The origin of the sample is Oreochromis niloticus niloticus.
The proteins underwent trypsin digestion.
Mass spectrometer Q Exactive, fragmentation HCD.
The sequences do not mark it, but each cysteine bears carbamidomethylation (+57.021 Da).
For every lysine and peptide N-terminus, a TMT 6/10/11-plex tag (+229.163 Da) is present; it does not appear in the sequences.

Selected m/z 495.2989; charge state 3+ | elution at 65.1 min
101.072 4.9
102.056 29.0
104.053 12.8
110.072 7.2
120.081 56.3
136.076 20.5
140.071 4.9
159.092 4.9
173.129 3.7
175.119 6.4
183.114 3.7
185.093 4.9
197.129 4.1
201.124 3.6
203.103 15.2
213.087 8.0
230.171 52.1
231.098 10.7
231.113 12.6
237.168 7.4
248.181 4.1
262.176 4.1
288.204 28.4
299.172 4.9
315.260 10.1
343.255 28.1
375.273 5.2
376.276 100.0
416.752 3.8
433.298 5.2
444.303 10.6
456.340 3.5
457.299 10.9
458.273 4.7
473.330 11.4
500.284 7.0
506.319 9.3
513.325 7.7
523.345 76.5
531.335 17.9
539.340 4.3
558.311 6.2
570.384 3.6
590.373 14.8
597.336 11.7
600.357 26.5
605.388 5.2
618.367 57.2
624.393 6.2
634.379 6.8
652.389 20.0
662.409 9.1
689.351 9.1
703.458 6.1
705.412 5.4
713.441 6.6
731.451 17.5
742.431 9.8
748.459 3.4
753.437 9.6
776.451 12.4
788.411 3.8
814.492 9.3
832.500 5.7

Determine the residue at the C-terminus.
K = lysine.

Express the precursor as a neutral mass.
That works out to 1482.875 Da: (m/z − 1.00728) × 3.

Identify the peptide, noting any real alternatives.
LTSSLTEFK
Estimated probability: 99%

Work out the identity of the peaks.
ion	m/z
E immonium	102.056
F immonium	120.081
int(SL-CO)	173.129
int(SL-H2O)	183.114
int(SL)	201.124
int(TE-CO)	203.103
int(TE-H2O)	213.087
tag ion	230.171
int(TE)	231.098
y2 2+	262.176
a1	315.260
b1	343.255
y1	376.276
b2	444.303
y2-NH3	506.319
b3-H2O	513.325
y2	523.345
b3	531.335
a4	590.373
b4-H2O	600.357
b4	618.367
y3-H2O	634.379
y3	652.389
a5	703.458
b5-H2O	713.441
b5	731.451
y4	753.437
b6-H2O	814.492
b6	832.500

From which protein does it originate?
Collagen type VI alpha 1 chain (COL6A1, A0A669E637), residues 595 to 603.

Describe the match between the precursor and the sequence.
The m/z calculates to 495.2973, so the error is +3.3 ppm.